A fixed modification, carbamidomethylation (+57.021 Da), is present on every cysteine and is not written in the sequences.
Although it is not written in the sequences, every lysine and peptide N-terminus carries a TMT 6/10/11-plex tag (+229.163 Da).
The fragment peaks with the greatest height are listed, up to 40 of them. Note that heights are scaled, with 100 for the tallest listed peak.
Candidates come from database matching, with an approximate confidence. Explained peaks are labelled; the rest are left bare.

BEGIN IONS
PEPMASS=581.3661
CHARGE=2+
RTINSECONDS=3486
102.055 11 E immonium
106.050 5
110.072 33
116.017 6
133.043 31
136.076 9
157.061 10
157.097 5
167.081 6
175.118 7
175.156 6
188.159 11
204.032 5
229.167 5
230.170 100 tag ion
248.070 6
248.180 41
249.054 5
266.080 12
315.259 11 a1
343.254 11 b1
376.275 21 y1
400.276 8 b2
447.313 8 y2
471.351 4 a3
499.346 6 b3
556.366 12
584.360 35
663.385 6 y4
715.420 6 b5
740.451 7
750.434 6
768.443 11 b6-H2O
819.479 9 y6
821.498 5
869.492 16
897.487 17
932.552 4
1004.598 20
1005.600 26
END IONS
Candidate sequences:
1. LGVSEAK, 0.98
Formula: C46[13C]8H94N10[15N]2O15; Calculated mass: 1160.7171 Da; Explained intensity: 37%; Bonds covered: 5 of 6; Protein: Complement component C8 beta chain (C8B, F1N102); Taxon: Bos taurus; Observed mass: 1160.718 Da

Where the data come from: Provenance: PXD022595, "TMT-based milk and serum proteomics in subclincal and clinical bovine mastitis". This sample is of Bos taurus origin. Conditions of this sample: material: serum. Digestion enzyme: trypsin. The experiment used Q Exactive as its mass spectrometer.